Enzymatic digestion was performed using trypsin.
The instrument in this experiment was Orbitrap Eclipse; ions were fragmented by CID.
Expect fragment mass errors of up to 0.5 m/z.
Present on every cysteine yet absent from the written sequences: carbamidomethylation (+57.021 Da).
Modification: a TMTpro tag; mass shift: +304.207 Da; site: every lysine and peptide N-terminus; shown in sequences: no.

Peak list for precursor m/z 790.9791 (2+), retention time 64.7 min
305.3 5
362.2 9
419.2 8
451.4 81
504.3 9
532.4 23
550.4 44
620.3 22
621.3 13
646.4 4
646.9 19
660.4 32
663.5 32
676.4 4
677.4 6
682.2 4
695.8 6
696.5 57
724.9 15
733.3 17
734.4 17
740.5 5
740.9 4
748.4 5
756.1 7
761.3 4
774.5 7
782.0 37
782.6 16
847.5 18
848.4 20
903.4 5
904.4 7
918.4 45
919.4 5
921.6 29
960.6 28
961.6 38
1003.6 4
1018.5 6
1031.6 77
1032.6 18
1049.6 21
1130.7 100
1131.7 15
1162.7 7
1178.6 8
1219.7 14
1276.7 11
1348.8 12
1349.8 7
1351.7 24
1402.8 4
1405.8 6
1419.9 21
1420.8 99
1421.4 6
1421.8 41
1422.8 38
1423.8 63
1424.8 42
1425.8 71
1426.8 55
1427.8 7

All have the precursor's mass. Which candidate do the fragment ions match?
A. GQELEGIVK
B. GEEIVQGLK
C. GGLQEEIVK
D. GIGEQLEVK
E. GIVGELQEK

Selected: C, GGLQEEIVK. Series b and y, matched ions: 8 for A, 10 for B, 14 for C, 8 for D and 5 for E.

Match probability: 0.99
Identified fragments:
451.4 → y1 +K
550.4 → y2 +V
663.5 → y3 +I
921.6 → y5 +EE
1049.6 → y6 +Q
1162.7 → y7 +L
1219.7 → y8 +G
362.2 → b1 +G
419.2 → b2 +G
532.4 → b3 +L
660.4 → b4 +Q
918.4 → b6 +EE
1031.6 → b7 +I
1130.7 → b8 +V
646.4 → y3-NH3
774.5 → y4-H2O
504.3 → a3
1003.6 → a7
782.0 → precursor-H2O²⁺
919.4 → b6+i
1131.7 → b8+i